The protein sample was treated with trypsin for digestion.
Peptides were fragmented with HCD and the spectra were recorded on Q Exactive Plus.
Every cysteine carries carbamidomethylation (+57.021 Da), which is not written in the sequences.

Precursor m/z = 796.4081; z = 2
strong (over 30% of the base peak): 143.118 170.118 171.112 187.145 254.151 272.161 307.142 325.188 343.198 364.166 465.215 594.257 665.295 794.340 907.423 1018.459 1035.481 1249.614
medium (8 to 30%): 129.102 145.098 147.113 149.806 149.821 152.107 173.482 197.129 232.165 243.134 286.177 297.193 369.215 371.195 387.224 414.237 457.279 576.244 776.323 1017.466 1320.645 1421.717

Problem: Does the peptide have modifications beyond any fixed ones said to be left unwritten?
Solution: Reportable modification: yes; hydroxyisobutyrylation on K5.

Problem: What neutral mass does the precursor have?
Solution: 1590.802 Da, calculated as (m/z − 1.00728) × 2.

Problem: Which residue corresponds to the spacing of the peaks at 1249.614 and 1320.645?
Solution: The match is alanine (A): gap 71.031, residue mass 71.037.

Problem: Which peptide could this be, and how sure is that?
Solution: GLTAK[hydroxyisobutyryl]QLEAETGCK
Probability: 0.90

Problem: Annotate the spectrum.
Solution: y1-H2O = 129.102 | a2 = 143.118 | y1 = 147.113 | b2 = 171.112 | LE internal = 243.134 | b3-H2O = 254.151 | b3 = 272.161 | AK[hydroxyisobutyryl] internal = 286.177 | y2 = 307.142 | b4-H2O = 325.188 | b4 = 343.198 | y3 = 364.166 | TAK[hydroxyisobutyryl]-H2O internal = 369.215 | QLE internal = 371.195 | TAK[hydroxyisobutyryl] internal = 387.224 | AK[hydroxyisobutyryl]Q internal = 414.237 | y4 = 465.215 | y5-H2O = 576.244 | y5 = 594.257 | y6 = 665.295 | y7-H2O = 776.323 | y7 = 794.340 | y8 = 907.423 | y9-H2O = 1017.466 | y9-NH3 = 1018.459 | y9 = 1035.481 | y10 = 1249.614 | y11 = 1320.645

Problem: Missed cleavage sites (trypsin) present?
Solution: No.

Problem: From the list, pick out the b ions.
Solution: b2, b3 and b4.